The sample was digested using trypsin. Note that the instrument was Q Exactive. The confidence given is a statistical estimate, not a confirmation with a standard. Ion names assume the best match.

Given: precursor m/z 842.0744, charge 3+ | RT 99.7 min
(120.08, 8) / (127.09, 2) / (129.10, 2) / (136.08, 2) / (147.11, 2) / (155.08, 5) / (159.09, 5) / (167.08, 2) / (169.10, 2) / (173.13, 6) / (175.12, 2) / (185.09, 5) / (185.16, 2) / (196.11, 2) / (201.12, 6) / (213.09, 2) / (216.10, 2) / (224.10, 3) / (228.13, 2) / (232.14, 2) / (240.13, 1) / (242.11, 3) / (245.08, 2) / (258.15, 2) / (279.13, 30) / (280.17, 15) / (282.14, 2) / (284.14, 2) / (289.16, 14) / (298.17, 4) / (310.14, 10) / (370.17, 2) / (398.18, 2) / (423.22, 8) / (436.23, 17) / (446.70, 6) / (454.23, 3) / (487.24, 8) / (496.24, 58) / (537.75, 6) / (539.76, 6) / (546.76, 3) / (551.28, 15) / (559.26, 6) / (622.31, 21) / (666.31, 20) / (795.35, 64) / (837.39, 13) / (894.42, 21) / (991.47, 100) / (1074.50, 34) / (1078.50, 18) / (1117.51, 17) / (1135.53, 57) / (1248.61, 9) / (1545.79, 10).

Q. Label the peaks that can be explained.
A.
y(1): 175.12
y(2): 232.14
y(3): 289.16
y(4): 436.23
y(5): 622.31
y(8): 894.42
y(9): 991.47
y(9)++: 496.24
y(10): 1078.50
y(10)++: 539.76
y(11): 1135.53
y(12): 1248.61
y(15): 1545.79
b(2): 185.09
b(3): 282.14
y(9)-H2O++: 487.24
y(11)-H2O: 1117.51
y(11)-H2O++: 559.26
b(2)-H2O: 167.08
int(PG-CO): 127.09
int(PG): 155.08
int(AP): 169.10
int(LS-CO): 173.13
int(LS): 201.12
int(PD): 213.09
int(SQ): 216.10
int(GSP-H2O): 224.10
int(SLG-H2O): 240.13
int(GSP): 242.11
int(DE): 245.08
int(SLG): 258.15
int(PPD): 310.14
int(PGSQ): 370.17
int(PPDL): 423.22
int(PDLQ): 454.23
int(PPDLQ): 551.28
int(PPDLQD): 666.31
Imm-F: 120.08
Imm-W: 159.09

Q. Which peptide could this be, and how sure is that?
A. (+42.01)-AAPPDLQDEPLSLGSPGSQWFGGR
Estimated probability: 99%
Close rivals: none close

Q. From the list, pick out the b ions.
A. b2 and b3.

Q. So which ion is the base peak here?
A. What appears at m/z 991.47 is y(9), namely the last 9 residues (PGSQWFGGR), charge 1+.